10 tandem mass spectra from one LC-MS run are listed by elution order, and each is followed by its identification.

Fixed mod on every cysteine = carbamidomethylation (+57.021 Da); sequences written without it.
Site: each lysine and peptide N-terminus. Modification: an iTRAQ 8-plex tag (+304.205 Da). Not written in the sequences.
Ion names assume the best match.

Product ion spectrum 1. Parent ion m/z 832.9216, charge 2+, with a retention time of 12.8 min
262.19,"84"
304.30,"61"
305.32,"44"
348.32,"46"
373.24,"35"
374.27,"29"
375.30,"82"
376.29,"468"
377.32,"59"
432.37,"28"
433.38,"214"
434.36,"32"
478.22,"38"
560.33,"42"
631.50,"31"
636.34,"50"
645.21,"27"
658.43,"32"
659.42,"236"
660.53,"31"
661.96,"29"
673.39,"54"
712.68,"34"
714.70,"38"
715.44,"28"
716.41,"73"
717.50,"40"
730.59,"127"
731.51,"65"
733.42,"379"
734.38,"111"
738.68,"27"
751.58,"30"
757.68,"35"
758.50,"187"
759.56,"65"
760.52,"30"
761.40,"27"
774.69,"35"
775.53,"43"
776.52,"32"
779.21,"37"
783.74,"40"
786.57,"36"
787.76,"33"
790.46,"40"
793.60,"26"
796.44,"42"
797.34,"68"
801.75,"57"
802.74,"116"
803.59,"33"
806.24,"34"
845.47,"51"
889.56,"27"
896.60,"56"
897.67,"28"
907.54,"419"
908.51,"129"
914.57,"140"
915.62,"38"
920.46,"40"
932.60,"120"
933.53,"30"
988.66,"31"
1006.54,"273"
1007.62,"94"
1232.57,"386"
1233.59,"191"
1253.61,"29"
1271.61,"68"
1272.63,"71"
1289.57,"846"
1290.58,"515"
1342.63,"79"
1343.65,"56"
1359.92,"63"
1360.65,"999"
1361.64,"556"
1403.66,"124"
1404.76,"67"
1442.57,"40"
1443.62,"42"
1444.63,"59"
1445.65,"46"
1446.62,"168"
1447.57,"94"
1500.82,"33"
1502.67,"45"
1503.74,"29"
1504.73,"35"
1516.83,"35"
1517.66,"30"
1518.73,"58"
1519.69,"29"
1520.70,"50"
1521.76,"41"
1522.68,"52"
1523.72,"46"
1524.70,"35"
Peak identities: {"y2": 262.19, "y4": 478.22, "y6": 636.34, "y7": 733.42, "y9": 907.54, "y10": 1006.54, "y12": 1232.57, "y13": 1289.57, "b1": 376.29, "b2": 433.38, "b4": 659.42, "b5": 758.50, "b6": 845.47, "b7": 932.60, "b12": 1403.66, "y3-H2O": 373.24, "y7-H2O": 715.44, "y7-NH3": 716.41, "y13-H2O": 1271.61, "y13-NH3": 1272.63, "b7-H2O": 914.57, "a1": 348.32, "a4": 631.50, "a5": 730.59, "b1 M+1": 377.32, "b2 M+1": 434.36, "b4 M+1": 660.53, "y7-NH3 M+1": 717.50, "y7 M+1": 734.38, "b5 M+1": 759.56, "y9 M+1": 908.51, "b7-H2O M+1": 915.62, "b7 M+1": 933.53, "y10 M+1": 1007.62, "y12 M+1": 1233.59, "y13 M+1": 1290.58, "b12 M+1": 1404.76}
Assignment: AGPEVSSPGTSESR - near certain, 99%
Modified residues: only the fixed ones
Source protein: Adenosine 5'-monophosphoramidase HINT3 (Hint3, Q8K3P7)
Residues: 22-35

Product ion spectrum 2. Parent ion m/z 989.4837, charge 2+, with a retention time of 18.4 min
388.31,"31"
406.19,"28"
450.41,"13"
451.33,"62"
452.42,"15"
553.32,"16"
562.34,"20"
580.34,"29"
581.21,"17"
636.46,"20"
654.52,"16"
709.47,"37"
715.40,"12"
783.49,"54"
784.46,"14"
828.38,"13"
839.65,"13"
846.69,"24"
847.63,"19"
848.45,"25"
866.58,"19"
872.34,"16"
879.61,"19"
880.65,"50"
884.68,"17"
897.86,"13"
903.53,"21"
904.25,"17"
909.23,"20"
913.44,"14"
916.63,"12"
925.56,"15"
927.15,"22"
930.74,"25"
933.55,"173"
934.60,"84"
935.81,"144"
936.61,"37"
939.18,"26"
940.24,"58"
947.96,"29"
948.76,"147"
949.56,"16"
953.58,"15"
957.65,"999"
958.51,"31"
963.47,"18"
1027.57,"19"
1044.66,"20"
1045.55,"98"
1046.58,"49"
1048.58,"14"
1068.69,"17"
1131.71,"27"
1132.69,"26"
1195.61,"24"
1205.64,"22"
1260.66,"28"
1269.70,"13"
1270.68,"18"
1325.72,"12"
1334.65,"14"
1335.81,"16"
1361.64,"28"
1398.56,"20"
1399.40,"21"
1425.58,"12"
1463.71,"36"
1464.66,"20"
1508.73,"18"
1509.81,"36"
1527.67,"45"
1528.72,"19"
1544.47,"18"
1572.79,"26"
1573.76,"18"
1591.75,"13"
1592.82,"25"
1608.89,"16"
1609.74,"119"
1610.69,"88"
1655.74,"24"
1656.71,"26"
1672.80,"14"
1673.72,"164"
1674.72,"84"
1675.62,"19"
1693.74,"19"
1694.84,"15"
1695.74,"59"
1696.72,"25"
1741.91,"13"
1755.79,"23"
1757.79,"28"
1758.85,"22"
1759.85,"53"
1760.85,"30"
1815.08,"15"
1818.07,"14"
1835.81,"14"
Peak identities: {"y1": 451.33, "y2": 580.34, "y3": 709.47, "y4": 846.69, "y5": 933.55, "y7": 1195.61, "y10": 1572.79, "b1": 406.19, "b4": 783.49, "b6": 1045.55, "b10": 1527.67, "y2-H2O": 562.34, "b3-H2O": 636.46, "b10-H2O": 1509.81, "y1 M+1": 452.42, "b4 M+1": 784.46, "y5 M+1": 934.60, "b6 M+1": 1046.58, "b10 M+1": 1528.72, "y10 M+1": 1573.76}
Assignment: TFTEM[Oxidation]DSHEEK - near certain, 99%
Modified residues: oxidation on M5
Source protein: Coatomer subunit delta (Arcn1, Q66H80)
Residues: 132-142

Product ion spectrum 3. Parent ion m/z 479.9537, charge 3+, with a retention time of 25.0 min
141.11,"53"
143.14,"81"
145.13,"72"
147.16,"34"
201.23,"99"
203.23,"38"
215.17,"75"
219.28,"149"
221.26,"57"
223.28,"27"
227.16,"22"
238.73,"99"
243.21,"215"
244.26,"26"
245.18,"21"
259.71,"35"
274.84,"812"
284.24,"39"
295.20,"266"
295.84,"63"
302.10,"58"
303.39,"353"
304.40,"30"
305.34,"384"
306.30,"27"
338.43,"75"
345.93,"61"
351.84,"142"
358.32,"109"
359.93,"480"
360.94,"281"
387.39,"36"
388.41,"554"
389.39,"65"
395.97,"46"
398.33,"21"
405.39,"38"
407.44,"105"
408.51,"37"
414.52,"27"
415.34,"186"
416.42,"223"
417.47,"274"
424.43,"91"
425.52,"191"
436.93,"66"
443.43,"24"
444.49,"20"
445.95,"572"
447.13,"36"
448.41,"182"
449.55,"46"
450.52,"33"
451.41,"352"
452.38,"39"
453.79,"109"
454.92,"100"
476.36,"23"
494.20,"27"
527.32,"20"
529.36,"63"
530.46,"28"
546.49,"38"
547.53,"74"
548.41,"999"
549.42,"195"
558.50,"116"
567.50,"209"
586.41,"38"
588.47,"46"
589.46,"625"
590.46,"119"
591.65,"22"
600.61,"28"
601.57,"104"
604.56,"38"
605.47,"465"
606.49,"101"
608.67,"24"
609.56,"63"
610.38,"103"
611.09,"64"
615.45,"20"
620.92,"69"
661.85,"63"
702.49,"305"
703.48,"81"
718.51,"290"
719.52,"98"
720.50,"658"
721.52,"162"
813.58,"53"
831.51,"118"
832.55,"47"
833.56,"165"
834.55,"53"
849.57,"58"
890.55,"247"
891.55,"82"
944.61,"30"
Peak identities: {"y1": 451.41, "y2": 548.41, "y2(2+)": 274.84, "y4": 720.50, "y5": 849.57, "y5(2+)": 425.52, "b2": 476.36, "b3": 589.46, "b4": 718.51, "b4(2+)": 359.93, "b6": 890.55, "b6(2+)": 445.95, "y5-H2O": 831.51, "y5-H2O(2+)": 416.42, "a2": 448.41, "y1 M+1": 452.38, "y2 M+1": 549.42, "b3 M+1": 590.46, "b4 M+1": 719.52, "y4 M+1": 721.52, "b6 M+1": 891.55}
Assignment: NGLEATPK - very likely, 95%
Modified residues: only the fixed ones
Source protein: Rho GTPase activating protein 40 (Arhgap40, D3ZWF9)
Residues: 561-568

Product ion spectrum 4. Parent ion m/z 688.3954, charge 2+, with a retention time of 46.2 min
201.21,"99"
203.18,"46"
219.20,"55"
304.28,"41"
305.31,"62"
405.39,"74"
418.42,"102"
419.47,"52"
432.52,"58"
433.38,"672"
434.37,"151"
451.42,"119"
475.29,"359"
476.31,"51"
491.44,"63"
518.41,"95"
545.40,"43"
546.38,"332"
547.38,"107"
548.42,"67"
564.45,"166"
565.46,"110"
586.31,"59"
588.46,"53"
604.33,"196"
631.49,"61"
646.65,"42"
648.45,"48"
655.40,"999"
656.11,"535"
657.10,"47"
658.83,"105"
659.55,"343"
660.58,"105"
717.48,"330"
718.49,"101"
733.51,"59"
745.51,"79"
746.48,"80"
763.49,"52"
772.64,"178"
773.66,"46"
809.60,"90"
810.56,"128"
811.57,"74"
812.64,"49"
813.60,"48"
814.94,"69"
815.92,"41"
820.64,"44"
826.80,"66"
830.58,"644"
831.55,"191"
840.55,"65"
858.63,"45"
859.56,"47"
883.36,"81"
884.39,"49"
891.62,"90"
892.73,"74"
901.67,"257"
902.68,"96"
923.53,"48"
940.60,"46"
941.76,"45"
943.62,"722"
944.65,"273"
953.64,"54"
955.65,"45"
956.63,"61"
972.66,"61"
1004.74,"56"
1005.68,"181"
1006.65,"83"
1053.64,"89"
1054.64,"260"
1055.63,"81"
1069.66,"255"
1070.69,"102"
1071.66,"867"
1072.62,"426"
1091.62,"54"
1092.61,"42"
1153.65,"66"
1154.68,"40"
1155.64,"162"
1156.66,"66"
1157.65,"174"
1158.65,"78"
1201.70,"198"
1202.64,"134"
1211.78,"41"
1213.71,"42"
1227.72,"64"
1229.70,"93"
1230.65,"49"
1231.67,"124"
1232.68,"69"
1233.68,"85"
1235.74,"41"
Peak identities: {"y4": 475.29, "y5": 604.33, "y6": 717.48, "y7": 830.58, "y8": 943.62, "b1": 433.38, "b2": 546.38, "b3": 659.55, "b4": 772.64, "b5": 901.67, "b6": 972.66, "b8": 1201.70, "y5-H2O": 586.31, "b6-NH3": 955.65, "b7-NH3": 1069.66, "a1": 405.39, "a2": 518.41, "a3": 631.49, "b1 M+1": 434.37, "y4 M+1": 476.31, "b2 M+1": 547.38, "b3 M+1": 660.58, "y6 M+1": 718.49, "b4 M+1": 773.66, "y7 M+1": 831.55, "b5 M+1": 902.68, "y8 M+1": 944.65, "b7-NH3 M+1": 1070.69, "b8 M+1": 1202.64}
Assignment: QIIIEANDR - near certain, 99%
Modified residues: only the fixed ones

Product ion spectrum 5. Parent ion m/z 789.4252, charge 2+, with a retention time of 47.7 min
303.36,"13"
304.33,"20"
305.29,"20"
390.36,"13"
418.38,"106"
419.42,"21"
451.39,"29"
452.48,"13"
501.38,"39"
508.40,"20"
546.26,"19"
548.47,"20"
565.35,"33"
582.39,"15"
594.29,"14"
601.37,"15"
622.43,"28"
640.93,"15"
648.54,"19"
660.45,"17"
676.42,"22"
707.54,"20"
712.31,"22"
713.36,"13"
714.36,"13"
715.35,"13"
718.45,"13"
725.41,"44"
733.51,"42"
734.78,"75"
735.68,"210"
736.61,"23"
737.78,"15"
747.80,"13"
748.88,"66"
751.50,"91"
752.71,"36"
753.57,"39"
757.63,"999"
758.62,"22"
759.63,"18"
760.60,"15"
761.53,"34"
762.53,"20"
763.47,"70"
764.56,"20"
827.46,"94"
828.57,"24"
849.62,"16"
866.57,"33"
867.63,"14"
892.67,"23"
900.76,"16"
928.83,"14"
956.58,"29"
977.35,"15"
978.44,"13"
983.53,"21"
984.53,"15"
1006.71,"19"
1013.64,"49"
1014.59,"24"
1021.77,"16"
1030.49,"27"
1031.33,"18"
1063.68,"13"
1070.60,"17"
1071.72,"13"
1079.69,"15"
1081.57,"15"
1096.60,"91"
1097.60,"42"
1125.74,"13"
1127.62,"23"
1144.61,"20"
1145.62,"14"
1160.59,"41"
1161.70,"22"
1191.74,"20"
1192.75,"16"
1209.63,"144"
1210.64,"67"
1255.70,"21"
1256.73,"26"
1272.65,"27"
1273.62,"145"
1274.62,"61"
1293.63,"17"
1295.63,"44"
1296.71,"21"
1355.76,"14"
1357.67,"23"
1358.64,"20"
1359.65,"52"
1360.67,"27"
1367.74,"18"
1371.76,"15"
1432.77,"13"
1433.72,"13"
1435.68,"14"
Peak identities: {"y1": 451.39, "y3": 622.43, "y4": 751.50, "y5": 866.57, "y6": 1013.64, "y7": 1160.59, "b1": 418.38, "b2": 565.35, "b3": 712.31, "b4": 827.46, "b5": 956.58, "b7": 1127.62, "y4-H2O": 733.51, "b1 M+1": 419.42, "b3 M+1": 713.36, "b4 M+1": 828.57, "y5 M+1": 867.63, "y6 M+1": 1014.59, "y7 M+1": 1161.70}
Assignment: LM[Oxidation]FDENGK - very likely, 90%
Modified residues: oxidation on M2
Source protein: Translation initiation factor IF-2, mitochondrial (Mtif2, A0ABZ3NN93)
Residues: 401-408

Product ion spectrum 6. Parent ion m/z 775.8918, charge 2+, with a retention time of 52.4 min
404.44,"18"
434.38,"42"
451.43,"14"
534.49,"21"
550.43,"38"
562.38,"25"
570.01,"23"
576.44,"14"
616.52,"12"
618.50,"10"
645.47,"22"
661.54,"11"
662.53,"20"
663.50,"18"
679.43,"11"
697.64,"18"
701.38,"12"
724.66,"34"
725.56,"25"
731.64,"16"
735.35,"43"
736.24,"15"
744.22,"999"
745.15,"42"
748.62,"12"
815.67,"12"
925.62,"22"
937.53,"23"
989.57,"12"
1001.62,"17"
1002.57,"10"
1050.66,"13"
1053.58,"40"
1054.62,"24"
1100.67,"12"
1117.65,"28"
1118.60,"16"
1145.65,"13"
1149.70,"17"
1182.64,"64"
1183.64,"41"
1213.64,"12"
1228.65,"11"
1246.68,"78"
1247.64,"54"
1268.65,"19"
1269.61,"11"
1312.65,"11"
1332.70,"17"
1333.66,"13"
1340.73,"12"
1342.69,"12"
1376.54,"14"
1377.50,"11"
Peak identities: {"y4": 550.43, "y8": 1117.65, "b1": 434.38, "b2": 562.38, "y5-NH3": 662.53, "a2": 534.49, "y8 M+1": 1118.60}
Assignment: EQYM[Oxidation]ELVYR - very likely, 90%
Modified residues: oxidation on M4

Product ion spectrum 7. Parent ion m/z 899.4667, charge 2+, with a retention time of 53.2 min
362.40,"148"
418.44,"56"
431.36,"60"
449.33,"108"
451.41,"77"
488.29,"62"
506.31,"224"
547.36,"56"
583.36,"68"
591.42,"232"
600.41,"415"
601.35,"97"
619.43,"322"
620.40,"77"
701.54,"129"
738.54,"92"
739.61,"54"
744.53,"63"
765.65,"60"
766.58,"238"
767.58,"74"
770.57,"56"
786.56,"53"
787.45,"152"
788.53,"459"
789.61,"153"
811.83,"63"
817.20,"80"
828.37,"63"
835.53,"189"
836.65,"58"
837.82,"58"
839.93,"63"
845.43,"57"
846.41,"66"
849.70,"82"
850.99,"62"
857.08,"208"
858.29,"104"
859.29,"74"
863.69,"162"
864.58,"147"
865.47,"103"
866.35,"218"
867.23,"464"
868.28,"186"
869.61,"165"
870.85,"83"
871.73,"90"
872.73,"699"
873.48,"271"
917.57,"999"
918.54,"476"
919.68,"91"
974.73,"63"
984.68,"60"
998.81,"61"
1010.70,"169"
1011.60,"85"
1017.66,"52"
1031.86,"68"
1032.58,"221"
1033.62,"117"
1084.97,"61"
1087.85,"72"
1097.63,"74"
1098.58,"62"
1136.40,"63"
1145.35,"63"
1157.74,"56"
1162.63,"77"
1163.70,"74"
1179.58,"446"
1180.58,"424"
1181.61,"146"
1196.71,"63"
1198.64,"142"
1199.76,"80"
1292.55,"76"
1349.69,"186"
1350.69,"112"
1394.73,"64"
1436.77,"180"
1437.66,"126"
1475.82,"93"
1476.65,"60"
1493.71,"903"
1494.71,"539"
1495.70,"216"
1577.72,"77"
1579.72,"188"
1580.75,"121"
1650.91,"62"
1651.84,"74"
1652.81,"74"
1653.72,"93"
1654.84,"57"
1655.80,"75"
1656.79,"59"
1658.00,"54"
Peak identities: {"y5": 600.41, "y6": 701.54, "y7": 788.53, "y8": 917.57, "y9": 1032.58, "y10": 1179.58, "y12": 1349.69, "y13": 1436.77, "b1": 362.40, "b2": 449.33, "b3": 506.31, "b4": 619.43, "b5": 766.58, "b7": 1010.70, "b8": 1097.63, "b9": 1198.64, "b11": 1394.73, "y5-NH3": 583.36, "y7-H2O": 770.57, "y10-NH3": 1162.63, "b2-H2O": 431.36, "b3-H2O": 488.29, "a4": 591.42, "a5": 738.54, "b4 M+1": 620.40, "b5 M+1": 767.58, "y7 M+1": 789.61, "y8 M+1": 918.54, "b7 M+1": 1011.60, "y9 M+1": 1033.62, "b8 M+1": 1098.58, "b9 M+1": 1199.76, "y12 M+1": 1350.69, "y13 M+1": 1437.66}
Assignment: GSGIFDESTPVQTR - near certain, 99%
Modified residues: only the fixed ones

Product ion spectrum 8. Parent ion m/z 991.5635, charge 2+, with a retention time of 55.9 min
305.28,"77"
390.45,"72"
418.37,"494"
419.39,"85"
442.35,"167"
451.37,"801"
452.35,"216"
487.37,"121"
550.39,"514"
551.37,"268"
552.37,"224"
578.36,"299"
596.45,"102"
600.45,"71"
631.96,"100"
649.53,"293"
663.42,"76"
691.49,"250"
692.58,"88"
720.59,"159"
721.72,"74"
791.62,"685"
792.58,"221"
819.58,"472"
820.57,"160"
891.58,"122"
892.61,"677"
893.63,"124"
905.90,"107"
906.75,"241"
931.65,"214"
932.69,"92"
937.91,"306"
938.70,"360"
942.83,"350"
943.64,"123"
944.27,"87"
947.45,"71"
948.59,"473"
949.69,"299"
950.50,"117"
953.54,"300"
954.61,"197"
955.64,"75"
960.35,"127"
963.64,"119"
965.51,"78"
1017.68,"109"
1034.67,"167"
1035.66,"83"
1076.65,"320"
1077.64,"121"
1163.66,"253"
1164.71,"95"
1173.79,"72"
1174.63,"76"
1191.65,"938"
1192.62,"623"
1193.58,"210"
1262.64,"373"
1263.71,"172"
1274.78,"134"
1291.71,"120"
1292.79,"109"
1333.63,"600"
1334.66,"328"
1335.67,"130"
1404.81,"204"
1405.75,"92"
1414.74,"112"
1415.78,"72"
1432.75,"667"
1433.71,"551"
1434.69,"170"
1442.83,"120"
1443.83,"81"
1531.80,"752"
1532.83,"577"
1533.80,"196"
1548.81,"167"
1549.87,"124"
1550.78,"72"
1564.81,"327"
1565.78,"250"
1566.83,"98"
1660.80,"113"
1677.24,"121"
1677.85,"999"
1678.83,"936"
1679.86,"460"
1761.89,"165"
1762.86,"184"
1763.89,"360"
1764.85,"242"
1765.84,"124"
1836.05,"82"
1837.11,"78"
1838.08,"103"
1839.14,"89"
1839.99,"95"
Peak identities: {"y1": 451.37, "y3": 649.53, "y4": 720.59, "y5": 791.62, "y6": 906.75, "y7": 1034.67, "y8": 1163.66, "y9": 1291.71, "y10": 1404.81, "y11": 1564.81, "b1": 418.37, "b2": 578.36, "b3": 691.49, "b4": 819.58, "b5": 948.59, "b6": 1076.65, "b7": 1191.65, "b8": 1262.64, "b9": 1333.63, "b10": 1432.75, "b11": 1531.80, "y7-NH3": 1017.68, "y9-NH3": 1274.78, "b5-NH3": 931.65, "b7-H2O": 1173.79, "b7-NH3": 1174.63, "b10-H2O": 1414.74, "a1": 390.45, "a3": 663.42, "y2 or a2": 550.39, "b1 M+1": 419.39, "y1 M+1": 452.35, "b3 M+1": 692.58, "y4 M+1": 721.72, "y5 M+1": 792.58, "b4 M+1": 820.57, "b5-NH3 M+1": 932.69, "b5 M+1": 949.69, "y7 M+1": 1035.66, "b6 M+1": 1077.64, "y8 M+1": 1164.71, "b7 M+1": 1192.62, "b8 M+1": 1263.71, "y9 M+1": 1292.79, "b9 M+1": 1334.66, "y10 M+1": 1405.75, "b10 M+1": 1433.71, "b11 M+1": 1532.83, "y11 M+1": 1565.78}
Assignment: LCLQEQDAAVVK - near certain, 99%
Modified residues: only the fixed ones

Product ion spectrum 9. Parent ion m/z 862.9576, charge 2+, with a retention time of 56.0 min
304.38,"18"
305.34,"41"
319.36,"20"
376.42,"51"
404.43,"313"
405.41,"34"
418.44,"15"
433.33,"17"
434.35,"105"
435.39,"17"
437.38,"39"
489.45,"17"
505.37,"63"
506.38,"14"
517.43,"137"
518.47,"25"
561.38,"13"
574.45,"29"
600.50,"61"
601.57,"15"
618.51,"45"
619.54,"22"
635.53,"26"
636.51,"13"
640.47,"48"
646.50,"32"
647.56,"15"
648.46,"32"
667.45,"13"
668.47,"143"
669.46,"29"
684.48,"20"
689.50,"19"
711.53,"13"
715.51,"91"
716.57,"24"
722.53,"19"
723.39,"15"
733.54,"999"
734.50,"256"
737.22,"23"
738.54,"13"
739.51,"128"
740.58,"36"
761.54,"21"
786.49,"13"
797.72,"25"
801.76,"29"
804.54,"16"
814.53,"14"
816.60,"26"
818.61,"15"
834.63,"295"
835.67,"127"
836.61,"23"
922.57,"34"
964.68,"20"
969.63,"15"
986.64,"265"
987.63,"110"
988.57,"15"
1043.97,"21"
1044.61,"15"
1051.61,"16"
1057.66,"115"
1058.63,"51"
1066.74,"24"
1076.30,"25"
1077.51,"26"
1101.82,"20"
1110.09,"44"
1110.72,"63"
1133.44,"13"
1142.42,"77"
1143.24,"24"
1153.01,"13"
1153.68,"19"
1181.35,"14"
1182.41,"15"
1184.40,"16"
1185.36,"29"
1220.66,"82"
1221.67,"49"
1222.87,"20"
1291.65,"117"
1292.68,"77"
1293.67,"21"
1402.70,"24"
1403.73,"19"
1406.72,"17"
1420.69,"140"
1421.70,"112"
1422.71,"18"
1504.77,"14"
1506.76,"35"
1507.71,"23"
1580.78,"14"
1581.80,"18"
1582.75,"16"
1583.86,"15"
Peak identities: {"y3": 319.36, "y6": 648.46, "y7": 761.54, "y9": 986.64, "y10": 1057.66, "y11": 1220.66, "y12": 1291.65, "y12(2+)": 646.50, "b1": 434.35, "b2": 505.37, "b3": 668.47, "b4": 739.51, "a3": 640.47, "b1 M+1": 435.39, "b2 M+1": 506.38, "b3 M+1": 669.46, "b4 M+1": 740.58, "y9 M+1": 987.63, "y10 M+1": 1058.63, "y11 M+1": 1221.67, "y12 M+1": 1292.68}
Assignment: EAYAPQISLEGSR - near certain, 99%
Modified residues: only the fixed ones
Source protein: Granule associated Rac and RHOG effector 1 (Garre1, A0ABK0M298)
Residues: 430-442

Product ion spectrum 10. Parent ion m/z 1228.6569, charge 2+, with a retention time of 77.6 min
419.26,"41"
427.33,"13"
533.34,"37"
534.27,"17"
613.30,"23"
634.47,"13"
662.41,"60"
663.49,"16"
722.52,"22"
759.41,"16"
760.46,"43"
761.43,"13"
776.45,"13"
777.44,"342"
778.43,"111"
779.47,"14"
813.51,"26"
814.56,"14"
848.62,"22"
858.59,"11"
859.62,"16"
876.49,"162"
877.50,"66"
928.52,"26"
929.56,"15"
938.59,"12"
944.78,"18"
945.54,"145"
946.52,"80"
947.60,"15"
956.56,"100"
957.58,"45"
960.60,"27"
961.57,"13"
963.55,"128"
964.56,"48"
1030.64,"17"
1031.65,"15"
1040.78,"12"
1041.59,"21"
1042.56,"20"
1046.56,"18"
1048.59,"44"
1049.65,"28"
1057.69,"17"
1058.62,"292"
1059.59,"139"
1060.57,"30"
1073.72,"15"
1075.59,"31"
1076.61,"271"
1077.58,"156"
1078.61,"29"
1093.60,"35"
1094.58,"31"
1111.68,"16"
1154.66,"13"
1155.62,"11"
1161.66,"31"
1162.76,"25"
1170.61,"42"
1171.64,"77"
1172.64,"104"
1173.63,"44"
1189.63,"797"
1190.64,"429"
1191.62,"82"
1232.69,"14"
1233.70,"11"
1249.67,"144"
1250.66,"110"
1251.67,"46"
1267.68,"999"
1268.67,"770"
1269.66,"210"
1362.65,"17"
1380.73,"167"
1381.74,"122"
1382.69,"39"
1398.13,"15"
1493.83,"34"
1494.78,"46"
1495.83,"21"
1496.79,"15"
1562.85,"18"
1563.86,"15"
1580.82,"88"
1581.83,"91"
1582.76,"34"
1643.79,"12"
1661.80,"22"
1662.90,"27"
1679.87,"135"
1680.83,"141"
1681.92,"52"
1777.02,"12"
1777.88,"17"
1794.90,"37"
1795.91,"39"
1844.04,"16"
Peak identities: {"y5": 613.30, "y7": 813.51, "y8": 960.60, "y10": 1170.61, "y11": 1267.68, "y12": 1380.73, "y13": 1493.83, "y14": 1580.82, "y15": 1679.87, "y16": 1794.90, "b1": 419.26, "b2": 533.34, "b3": 662.41, "b4": 777.44, "b5": 876.49, "b6": 963.55, "b7": 1076.61, "b8": 1189.63, "y11-H2O": 1249.67, "y15-H2O": 1661.80, "y15-NH3": 1662.90, "b4-NH3": 760.46, "b6-H2O": 945.54, "b7-H2O": 1058.62, "b8-H2O": 1171.64, "b8-NH3": 1172.64, "a5": 848.62, "a7": 1048.59, "a8": 1161.66, "b2 M+1": 534.27, "b3 M+1": 663.49, "b4-NH3 M+1": 761.43, "b4 M+1": 778.43, "y7 M+1": 814.56, "b5 M+1": 877.50, "y8 M+1": 961.57, "b6 M+1": 964.56, "b7 M+1": 1077.58, "b8-NH3 M+1": 1173.63, "b8 M+1": 1190.64, "y11-H2O M+1": 1250.66, "y11 M+1": 1268.67, "y12 M+1": 1381.74, "y14 M+1": 1581.83, "y15 M+1": 1680.83, "y16 M+1": 1795.91}
Assignment: NNEDVSIIPPLFTVSVDHR - near certain, 99%
Modified residues: only the fixed ones
Source protein: Translocon-associated protein subunit delta (Ssr4, Q07984)
Residues: 121-139

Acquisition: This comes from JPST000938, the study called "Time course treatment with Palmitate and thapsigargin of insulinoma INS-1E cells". Material from Rattus rattus was analysed. Experimental condition: material: INS-1E insulinoma cells; strain: INS-1E. The digest was prepared with trypsin. Fragment spectra were generated by CID and measured on LTQ Orbitrap Velos. Low-resolution MS/MS; allow 0.5 m/z on fragment masses.